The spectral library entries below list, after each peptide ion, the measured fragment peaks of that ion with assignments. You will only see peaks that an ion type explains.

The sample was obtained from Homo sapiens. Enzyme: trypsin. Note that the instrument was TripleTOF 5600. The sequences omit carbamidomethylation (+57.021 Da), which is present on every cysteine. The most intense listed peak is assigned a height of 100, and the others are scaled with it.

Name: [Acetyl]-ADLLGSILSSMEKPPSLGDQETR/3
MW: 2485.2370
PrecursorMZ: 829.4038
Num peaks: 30
86.10 29 imm L/I
229.08 9 b2
276.17 6 y2
314.17 30 a3
342.16 66 b3
435.15 8 int(SSME)
455.25 36 b4
501.75 6 y9(2+)
512.27 11 b5
533.28 19 y4
550.27 20 y10(2+)
581.30 10 b6-H2O
599.30 8 b6
614.32 11 y11(2+)
694.37 24 b13(2+)
705.31 11 y6
712.39 8 b7
818.39 9 y7
887.92 11 y16(2+)
888.41 8 y8-NH3
905.42 9 y8
944.47 7 y17(2+)
987.98 14 y18(2+)
1002.49 15 y9
1016.50 10 y19(2+)
1073.06 6 y20(2+)
1081.51 7 y10-H2O
1099.53 100 y10
1227.62 12 y11
1356.69 11 y12
Conf.: 99%

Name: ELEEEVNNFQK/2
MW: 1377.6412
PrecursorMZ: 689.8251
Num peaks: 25
215.14 100 a2
231.10 19 int(EE-CO)
241.08 38 int(EE-H2O)
243.13 27 b2
258.15 35 y2-NH3
259.09 30 int(EE)
354.17 38 b3-H2O
370.12 30 int(EEE-H2O)
372.18 28 b3
376.16 23 int(NNF)
388.14 29 int(EEE)
422.25 50 y3
501.21 23 b4
519.25 15 y4-NH3
536.28 54 y4
633.30 15 y5-NH3
650.33 89 y5
749.39 76 y6
861.41 44 y7-NH3
878.42 74 y7
989.47 38 y8-H2O
1007.48 88 y8
1104.47 15 b9
1118.50 19 y9-H2O
1136.53 54 y9
Conf.: 99%